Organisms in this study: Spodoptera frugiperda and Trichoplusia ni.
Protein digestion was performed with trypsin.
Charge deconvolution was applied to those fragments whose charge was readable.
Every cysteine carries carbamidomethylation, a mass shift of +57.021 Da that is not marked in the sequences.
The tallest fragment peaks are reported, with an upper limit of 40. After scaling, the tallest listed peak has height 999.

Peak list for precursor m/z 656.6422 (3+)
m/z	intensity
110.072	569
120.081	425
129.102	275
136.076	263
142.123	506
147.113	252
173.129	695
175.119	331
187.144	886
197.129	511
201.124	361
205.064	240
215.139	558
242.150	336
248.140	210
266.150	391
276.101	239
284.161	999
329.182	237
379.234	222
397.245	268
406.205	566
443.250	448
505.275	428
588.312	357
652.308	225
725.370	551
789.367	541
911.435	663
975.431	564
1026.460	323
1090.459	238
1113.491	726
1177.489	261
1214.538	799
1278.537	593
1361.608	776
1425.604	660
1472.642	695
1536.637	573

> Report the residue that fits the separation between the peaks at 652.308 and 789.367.
The residue mass of histidine (H) is 137.059, which matches the gap of 137.059.

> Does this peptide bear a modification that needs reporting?
Modified: yes (oxidation on M13).

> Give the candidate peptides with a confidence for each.
ITSLQFTSDGEHM[+15.9949]VSSGR
Estimated probability: 99%

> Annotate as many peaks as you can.
110.072: imm. H; 120.081: imm. F; 173.129: internal SL-28; 175.119: y1; 187.144: a2; 197.129: b2-18; 201.124: internal SL; 215.139: b2; 242.150: internal LQ; 284.161: b3-18; 329.182: internal SLQ; 397.245: b4-18; 406.205: y4; 505.275: y5; 588.312: y6-64; 652.308: y6; 725.370: y7-64; 789.367: y7; 911.435: y9-64; 975.431: y9; 1026.460: y10-64; 1090.459: y10; 1113.491: y11-64; 1177.489: y11; 1214.538: y12-64; 1278.537: y12; 1361.608: y13-64; 1425.604: y13; 1536.637: y14-17